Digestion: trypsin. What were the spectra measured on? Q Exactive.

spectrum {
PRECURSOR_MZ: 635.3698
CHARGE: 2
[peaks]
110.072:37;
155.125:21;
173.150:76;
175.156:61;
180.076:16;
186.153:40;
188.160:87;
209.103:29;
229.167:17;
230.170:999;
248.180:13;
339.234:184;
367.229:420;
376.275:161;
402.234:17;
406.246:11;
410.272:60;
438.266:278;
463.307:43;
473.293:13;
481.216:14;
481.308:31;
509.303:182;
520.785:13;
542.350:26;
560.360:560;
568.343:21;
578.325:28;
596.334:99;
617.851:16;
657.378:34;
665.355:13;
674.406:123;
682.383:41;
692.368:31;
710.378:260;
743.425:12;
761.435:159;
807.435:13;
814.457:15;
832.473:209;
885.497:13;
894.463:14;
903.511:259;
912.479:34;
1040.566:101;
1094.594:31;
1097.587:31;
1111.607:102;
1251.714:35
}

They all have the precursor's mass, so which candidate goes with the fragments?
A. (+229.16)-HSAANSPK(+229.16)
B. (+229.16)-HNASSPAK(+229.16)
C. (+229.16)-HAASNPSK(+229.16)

C, peptide (+229.16)-HAASNPSK(+229.16). Matches (b and y ions) = 8 for A, 4 for B and 14 for C.

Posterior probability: 0.99
Fragment matches:
- 110.072: imm. H
- 230.170: whole tag
- 339.234: a1
- 367.229: b1
- 376.275: y1
- 410.272: a2
- 438.266: b2
- 463.307: y2
- 481.308: a3
- 509.303: b3
- 542.350: y3-H2O
- 560.360: y3
- 568.343: a4
- 578.325: b4-H2O
- 596.334: b4
- 657.378: y4-NH3
- 674.406: y4
- 682.383: a5
- 692.368: b5-H2O
- 710.378: b5
- 743.425: y5-H2O
- 761.435: y5
- 807.435: b6
- 814.457: y6-H2O
- 832.473: y6
- 885.497: y7-H2O
- 894.463: b7
- 903.511: y7